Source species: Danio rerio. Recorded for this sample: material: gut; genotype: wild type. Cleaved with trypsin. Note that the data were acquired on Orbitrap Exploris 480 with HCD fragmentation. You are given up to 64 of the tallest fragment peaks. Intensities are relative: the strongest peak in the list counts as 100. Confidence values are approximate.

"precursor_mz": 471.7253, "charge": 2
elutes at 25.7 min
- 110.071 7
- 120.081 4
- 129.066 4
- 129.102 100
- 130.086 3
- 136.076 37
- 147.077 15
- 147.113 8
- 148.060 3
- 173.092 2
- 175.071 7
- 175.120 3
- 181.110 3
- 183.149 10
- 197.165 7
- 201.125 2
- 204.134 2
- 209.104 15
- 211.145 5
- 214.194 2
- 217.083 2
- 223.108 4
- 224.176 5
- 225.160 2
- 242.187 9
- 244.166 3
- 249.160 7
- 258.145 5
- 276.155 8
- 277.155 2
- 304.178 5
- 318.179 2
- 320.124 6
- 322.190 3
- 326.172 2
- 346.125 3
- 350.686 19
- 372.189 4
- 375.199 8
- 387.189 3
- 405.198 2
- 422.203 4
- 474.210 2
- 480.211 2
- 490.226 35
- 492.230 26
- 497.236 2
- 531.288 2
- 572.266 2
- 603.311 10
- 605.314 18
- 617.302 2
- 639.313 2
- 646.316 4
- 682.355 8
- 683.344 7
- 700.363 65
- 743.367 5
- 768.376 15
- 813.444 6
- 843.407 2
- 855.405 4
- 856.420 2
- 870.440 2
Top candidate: SSYISEEK
Posterior probability: 0.99
Could also be: none
Formula: C40H63N9O17; Monoisotopic mass: 941.4342 Da; Precursor mass error: +2.0 ppm; Bonds covered: 7 of 7; Protein: Epiplakin isoform X1 (eppk1, A0AC58HX54); Termini: one end was not made by the enzyme; Stretches of unproven order: none
Labelled peaks: y1-H2O = 129.102, y1-NH3 = 130.086, immonium Y = 136.076, a2 = 147.077, y1 = 147.113, b2 = 175.071, y2-H2O = 258.145, y2 = 276.155, b3-H2O = 320.124, internal SEE = 346.125, y3-H2O = 387.189, y3 = 405.198, y4 = 492.230, y5 = 605.314, y6 = 768.376, y7 = 855.405